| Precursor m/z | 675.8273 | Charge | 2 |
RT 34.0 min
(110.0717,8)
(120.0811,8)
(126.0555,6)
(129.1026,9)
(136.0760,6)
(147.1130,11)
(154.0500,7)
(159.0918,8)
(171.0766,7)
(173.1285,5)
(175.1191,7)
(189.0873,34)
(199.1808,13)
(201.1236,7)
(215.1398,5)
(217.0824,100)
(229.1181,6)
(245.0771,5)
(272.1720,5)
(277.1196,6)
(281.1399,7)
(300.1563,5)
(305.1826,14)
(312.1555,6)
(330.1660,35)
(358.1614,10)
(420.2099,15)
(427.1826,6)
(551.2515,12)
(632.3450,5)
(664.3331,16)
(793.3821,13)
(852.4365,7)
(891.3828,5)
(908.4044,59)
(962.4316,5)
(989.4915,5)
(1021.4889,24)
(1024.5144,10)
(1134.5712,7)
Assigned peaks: {"y1-H2O": 129.1026, "y1": 147.1130, "a2": 189.0873, "y2-NH3": 201.1236, "b2": 217.0824, "int(LN[Deamidated])": 229.1181, "int(N[Deamidated]E)": 245.0771, "y3": 305.1826, "b3-H2O": 312.1555, "b3": 330.1660, "int(LN[Deamidated]E)": 358.1614, "y4": 420.2099, "y5": 551.2515, "y6": 664.3331, "y7": 793.3821, "y8-NH3": 891.3828, "y8": 908.4044, "y9": 1021.4889, "y10": 1134.5712}
ID: SELLN[Deamidated]ELMDSAK
Confidence: 0.99
Mods: deamidation on N5 | Molecular formula: C56H95N13O23S | Monoisotopic mass: 1349.6384 Da | Explained intensity: 73% | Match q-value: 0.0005 | Protein's organism: Homo sapiens | Measured neutral mass: 1349.640 Da | Residues whose order the peaks leave open: S1-E2, S10-A11

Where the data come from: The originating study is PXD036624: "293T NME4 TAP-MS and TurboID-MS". Sample origin: Homo sapiens. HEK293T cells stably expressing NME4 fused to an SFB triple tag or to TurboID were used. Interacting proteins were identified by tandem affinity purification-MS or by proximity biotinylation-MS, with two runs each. Recorded for this sample: strain: HEK293T; material: cells; treatment: bait: NME4. Digestion of the proteins employed trypsin. Acquired on Q Exactive HF with HCD.